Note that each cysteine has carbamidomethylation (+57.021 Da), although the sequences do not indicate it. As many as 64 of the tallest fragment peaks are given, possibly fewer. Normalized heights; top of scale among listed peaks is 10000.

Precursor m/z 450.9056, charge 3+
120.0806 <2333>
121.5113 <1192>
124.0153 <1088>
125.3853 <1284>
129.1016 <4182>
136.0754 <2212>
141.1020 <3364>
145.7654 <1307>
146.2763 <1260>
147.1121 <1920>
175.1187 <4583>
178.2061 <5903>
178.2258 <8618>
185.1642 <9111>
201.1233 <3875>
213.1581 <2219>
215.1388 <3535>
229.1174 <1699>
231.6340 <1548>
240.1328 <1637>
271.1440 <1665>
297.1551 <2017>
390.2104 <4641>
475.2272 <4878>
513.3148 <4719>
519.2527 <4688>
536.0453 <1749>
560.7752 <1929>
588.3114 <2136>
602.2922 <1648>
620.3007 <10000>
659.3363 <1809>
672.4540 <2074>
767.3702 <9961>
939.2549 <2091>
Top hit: VIEK(+114.04)FTENTR
Est. probability: 99%
Modifications: a diglycine remnant of ubiquitin on K4
Elemental formula: C58H95N17O20
Monoisotopic mass: 1349.6939 Da
Matched intensity: 43%
Bonds covered: 6 of 9
Protein match: Replication factor C subunit 5 (RFC5, P40937)
Species: Homo sapiens
Explained peaks:
mz,ion
175.1187,y1
390.2104,y3
519.2527,y4
620.3007,y5
767.3702,y6
213.1581,b2
602.2922,y5-H2O
560.7752,y8-H2O++
185.1642,a2
120.0806,imm. F

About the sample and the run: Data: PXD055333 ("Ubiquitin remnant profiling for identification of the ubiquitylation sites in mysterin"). The sample was prepared from Homo sapiens. Sample details: strain: HEK293T; material: cells; genotype: mysterin RING finger and RZ finger mutant (H4014N/H4509A) overexpression; extract: K-ε-GG ubiquitin remnant peptide enrichment. The digestion used trypsin. Tandem mass spectra were obtained on Orbitrap Fusion Lumos by means of HCD fragmentation.